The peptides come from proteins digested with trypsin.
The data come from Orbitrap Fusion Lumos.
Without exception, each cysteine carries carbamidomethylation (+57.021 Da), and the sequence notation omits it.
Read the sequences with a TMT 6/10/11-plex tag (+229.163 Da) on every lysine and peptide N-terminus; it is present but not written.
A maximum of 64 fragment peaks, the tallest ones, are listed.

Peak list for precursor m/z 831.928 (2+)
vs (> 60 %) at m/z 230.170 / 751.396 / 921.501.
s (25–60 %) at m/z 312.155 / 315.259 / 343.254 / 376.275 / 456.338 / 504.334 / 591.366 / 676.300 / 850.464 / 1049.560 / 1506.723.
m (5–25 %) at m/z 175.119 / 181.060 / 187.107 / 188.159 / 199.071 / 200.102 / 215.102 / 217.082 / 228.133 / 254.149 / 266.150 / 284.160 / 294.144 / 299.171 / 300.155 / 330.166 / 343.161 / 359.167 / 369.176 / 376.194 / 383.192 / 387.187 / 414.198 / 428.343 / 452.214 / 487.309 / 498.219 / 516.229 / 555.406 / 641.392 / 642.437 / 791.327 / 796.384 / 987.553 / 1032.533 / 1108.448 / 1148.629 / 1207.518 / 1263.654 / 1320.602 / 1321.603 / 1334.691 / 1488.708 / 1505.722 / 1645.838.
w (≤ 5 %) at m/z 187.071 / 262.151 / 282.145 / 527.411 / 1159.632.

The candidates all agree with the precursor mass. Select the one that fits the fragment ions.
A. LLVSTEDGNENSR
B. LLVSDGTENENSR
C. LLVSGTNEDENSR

Candidate A: LLVSTEDGNENSR. The b and y ion matches total 13 for A, 10 for B and 10 for C.

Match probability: 0.99
Fragment ions:
  230.170 whole tag
  343.254 b1
  676.300 y6
  456.338 b2
  315.259 a1
  555.406 b3
  376.194 y3
  175.119 y1
  1207.518 y11
  1108.448 y10
  987.553 b7
  1320.602 y12
  642.437 b4
  428.343 a2
  791.327 y7
  359.167 y3-17
  527.411 a3
  262.151 y2